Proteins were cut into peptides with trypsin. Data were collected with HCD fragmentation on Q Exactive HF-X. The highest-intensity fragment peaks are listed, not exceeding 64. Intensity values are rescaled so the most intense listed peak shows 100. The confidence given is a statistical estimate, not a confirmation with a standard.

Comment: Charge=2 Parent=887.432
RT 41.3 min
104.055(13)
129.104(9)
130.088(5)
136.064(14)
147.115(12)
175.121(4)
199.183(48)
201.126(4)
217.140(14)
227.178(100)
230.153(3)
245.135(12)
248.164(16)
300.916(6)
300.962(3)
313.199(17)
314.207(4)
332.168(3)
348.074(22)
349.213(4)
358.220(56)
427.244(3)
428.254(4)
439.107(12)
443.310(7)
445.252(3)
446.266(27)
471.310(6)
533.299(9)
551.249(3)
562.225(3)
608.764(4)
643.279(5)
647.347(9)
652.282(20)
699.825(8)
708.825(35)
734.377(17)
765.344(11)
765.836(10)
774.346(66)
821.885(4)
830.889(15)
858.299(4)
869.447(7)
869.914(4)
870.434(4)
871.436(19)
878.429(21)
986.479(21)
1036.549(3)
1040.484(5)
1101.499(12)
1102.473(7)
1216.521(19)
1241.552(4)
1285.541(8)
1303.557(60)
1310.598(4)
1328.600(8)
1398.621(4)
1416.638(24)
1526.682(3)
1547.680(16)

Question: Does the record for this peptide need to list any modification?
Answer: The answer is no.

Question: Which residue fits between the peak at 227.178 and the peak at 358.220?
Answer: Between the peaks lies a gap of 131.042, matching methionine (M), for which the residue mass is 131.040.

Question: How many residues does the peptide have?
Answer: 16 residues in total.

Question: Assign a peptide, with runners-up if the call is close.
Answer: {"LLMLSDDDHSNSPTTK": "secure"}

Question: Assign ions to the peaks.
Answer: b(2)+ = 227.178 | y(14)++ = 774.346 | y(12)+ = 1303.557 | b(3)+ = 358.220 | a(2)+ = 199.183 | y(13)++ = 708.825 | y(4)+ = 446.266 | y(13)+ = 1416.638 | precursor-H2O++ = 878.429 | y(12)++ = 652.282 | y(8)+ = 871.436 | y(11)+ = 1216.521 | y(7)+ = 734.377 | y(14)+ = 1547.680 | y(2)+ = 248.164 | y(15)++ = 830.889 | internal LM-CO = 217.140 | Imm-M = 104.055 | internal LM = 245.135 | y(10)+ = 1101.499 | y(1)+ = 147.115 | y(14)-H2O++ = 765.344 | y(14)-NH3++ = 765.836 | y(5)+ = 533.299 | y(6)+ = 647.347 | y(1)-H2O+ = 129.104 | y(13)-H2O++ = 699.825 | b(12)+ = 1328.600 | y(12)-H2O+ = 1285.541 | a(4)+ = 443.310 | b(4)+ = 471.310 | b(9)+ = 1040.484 | y(12)-H2O++ = 643.279 | y(1)-NH3+ = 130.088 | y(13)-H2O+ = 1398.621 | y(15)-H2O++ = 821.885 | y(3)+ = 349.213 | y(4)-H2O+ = 428.254 | b(11)+ = 1241.552 | internal LS = 201.126 | y(11)++ = 608.764 | internal MLS = 332.168 | internal LMLS = 445.252 | y(10)++ = 551.249 | y(2)-H2O+ = 230.153

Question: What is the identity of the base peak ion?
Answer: m/z 227.178 is labelled b(2)+, which refers to the first 2 residues (LL), charge 1+.

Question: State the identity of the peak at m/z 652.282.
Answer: At m/z 652.282: y(12)++, corresponding to the last 12 residues (SDDDHSNSPTTK), charge 2+.